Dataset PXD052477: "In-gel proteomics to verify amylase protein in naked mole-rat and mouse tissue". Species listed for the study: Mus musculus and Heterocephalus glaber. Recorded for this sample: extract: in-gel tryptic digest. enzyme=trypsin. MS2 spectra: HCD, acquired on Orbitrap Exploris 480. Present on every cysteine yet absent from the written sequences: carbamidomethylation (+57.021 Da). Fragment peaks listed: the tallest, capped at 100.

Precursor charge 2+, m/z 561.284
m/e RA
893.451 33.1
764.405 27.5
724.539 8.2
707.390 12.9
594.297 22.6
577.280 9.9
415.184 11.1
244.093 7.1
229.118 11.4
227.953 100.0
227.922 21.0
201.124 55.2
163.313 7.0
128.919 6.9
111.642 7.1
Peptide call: DLEGINASFR 90%
Elemental formula: C48H76N14O17
Cleavages seen: 4 of 9
Neutral mass: 1120.553 Da
Fragment annotation:
a2: 201.124
b2: 229.118
b4: 415.184
y5-NH3: 577.280
y5: 594.297
y6: 707.390
y7: 764.405
y8: 893.451